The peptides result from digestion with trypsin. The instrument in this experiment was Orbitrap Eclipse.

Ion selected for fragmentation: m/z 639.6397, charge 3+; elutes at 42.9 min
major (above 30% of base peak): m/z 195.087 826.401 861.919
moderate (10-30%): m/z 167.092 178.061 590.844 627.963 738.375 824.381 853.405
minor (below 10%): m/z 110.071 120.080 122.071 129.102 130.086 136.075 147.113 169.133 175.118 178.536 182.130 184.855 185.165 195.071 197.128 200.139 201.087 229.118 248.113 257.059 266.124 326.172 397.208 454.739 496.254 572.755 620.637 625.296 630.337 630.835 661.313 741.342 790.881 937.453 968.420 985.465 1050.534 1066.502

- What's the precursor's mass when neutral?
  From (m/z − 1.00728) × 3 we get 1915.897 Da.

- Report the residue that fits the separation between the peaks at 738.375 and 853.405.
  The two peaks differ by 115.030; this matches aspartate (D), residue mass 115.027.

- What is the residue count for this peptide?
  Peptide length = 17 residues.

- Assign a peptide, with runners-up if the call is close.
  GHAAVLRDEDDLEFSSR (very strong, 99%)

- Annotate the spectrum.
  110.071 → imm H
120.080 → imm F
167.092 → a2
175.118 → y1
195.087 → b2
229.118 → internal-DL
248.113 → b3-H2O
266.124 → b3
496.254 → y4
620.637 → y16 3+
625.296 → y5
738.375 → y6
741.342 → y12 2+
790.881 → y13 2+
826.401 → y14 2+
853.405 → y7
861.919 → y15 2+
968.420 → y8